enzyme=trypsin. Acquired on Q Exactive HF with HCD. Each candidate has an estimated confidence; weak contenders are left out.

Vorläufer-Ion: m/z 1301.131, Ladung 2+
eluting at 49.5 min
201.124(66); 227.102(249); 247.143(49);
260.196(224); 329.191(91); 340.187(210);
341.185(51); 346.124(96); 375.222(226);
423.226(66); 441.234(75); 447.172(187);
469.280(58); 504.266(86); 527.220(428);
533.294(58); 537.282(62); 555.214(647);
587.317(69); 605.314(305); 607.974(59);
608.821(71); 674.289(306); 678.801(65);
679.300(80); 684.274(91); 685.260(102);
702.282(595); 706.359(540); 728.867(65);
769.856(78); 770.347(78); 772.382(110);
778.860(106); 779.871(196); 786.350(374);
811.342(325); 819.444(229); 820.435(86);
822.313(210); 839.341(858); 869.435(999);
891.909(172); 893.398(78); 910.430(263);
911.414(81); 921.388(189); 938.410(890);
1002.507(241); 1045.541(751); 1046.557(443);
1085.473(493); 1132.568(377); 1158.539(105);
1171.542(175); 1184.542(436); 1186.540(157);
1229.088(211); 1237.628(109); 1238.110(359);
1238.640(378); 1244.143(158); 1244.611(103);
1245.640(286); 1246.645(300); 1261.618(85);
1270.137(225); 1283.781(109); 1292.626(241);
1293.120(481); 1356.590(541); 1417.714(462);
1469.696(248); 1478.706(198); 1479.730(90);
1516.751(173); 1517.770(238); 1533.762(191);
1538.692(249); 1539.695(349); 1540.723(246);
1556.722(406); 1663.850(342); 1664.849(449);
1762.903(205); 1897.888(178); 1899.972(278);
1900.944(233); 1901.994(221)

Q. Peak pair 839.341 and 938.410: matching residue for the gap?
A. The residue matching the gap of 99.069 is valine (V), residue mass 99.068.

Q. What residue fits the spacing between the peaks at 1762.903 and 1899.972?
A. The spacing of 137.069 matches histidine (H), whose residue mass is 137.059.

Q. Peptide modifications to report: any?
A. Modifications to report: none.

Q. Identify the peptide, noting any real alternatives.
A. DTSNHFHVFVGDLSPEITTEDIK
Match confidence: 99%

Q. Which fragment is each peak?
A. 938.410 -> b8; 839.341 -> b7; 1045.541 -> y9; 555.214 -> b5; 702.282 -> b6; 1356.590 -> b12; 706.359 -> y6; 1085.473 -> b9; 1293.120 -> precursor-NH3²⁺ iso1; 1417.714 -> y13; 1664.849 -> y15 iso1; 1184.542 -> b10; 527.220 -> a5; 1556.722 -> b14; 1132.568 -> y10; 1539.695 -> b14-NH3; 1663.850 -> y15; 811.342 -> a7; 674.289 -> a6; 605.314 -> y5; 1246.645 -> y11 iso1; 1245.640 -> y11; 1899.972 -> y17; 1538.692 -> b14-H2O; 227.102 -> internal-PE; 1469.696 -> b13; 1292.626 -> precursor-NH3²⁺; 819.444 -> y7; 375.222 -> y3; 260.196 -> y2; 340.187 -> internal-PEI; 822.313 -> b7-NH3; 1762.903 -> y16; 921.388 -> b8-NH3; 447.172 -> internal-TTED; 1171.542 -> b21²⁺; 1516.751 -> y14; 891.909 -> b16²⁺; 778.860 -> b14²⁺; 685.260 -> b6-NH3; 346.124 -> internal-TED; 684.274 -> b6-H2O; 504.266 -> y4; 679.300 -> b12²⁺ iso1; 770.347 -> b14-NH3²⁺; 769.856 -> b14-H2O²⁺; 441.234 -> internal-PEIT; 201.124 -> internal-LS; 678.801 -> b12²⁺; 247.143 -> internal-VF

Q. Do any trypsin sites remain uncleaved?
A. None present.

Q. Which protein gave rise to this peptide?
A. Nucleolysin TIAR (TIAL1, Q01085), residues 92 to 114.